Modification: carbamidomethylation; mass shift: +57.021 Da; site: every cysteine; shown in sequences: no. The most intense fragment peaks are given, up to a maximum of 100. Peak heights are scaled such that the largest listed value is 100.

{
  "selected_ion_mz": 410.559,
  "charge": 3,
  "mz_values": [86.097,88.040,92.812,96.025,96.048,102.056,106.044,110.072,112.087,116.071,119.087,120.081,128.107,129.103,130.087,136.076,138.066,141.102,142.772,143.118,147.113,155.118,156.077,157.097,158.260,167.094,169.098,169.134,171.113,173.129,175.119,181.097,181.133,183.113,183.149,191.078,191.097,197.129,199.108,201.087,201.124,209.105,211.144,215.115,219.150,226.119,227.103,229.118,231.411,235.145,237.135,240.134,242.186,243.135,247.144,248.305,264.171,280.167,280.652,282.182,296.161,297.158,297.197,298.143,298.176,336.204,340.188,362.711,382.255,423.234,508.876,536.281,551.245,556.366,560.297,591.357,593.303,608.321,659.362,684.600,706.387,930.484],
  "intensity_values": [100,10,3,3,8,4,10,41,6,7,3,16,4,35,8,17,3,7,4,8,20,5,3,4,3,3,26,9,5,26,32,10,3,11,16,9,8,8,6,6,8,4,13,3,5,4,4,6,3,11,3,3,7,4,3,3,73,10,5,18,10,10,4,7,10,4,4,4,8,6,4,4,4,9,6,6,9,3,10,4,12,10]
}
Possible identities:
1. VTVDGVVHTFR, 99%
Mods: none
Chemical formula: C55H88N16O16
Monoisotopic mass: 1228.6564 Da
Explained intensity: 25%
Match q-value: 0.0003
Neutral mass: 1228.655 Da
Fragment ions: Imm-D (88.040); Imm-H (110.072); Imm-R-NH3 (112.087); Imm-F (120.081); a2 (173.129); y1 (175.119); b2-H2O (183.113); b2 (201.124); y4++ (280.652); b3-H2O (282.182); internal VVH (336.204); y3 (423.234); y4 (560.297); y5 (659.362); y8 (930.484)

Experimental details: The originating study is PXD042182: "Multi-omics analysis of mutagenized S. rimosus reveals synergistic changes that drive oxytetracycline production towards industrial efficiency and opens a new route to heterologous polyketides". The sample was prepared from Streptomyces rimosus subsp. rimosus. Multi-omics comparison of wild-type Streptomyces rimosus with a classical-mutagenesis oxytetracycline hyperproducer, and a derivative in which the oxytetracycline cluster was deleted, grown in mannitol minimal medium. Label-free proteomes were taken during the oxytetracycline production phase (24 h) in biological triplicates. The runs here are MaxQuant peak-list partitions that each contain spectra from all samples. Sample conditions: material: cells. Peptides were generated by digestion with trypsin. Instrument | Q Exactive HF. Fragment peaks have been charge-reduced to 1+ wherever their charge could be determined.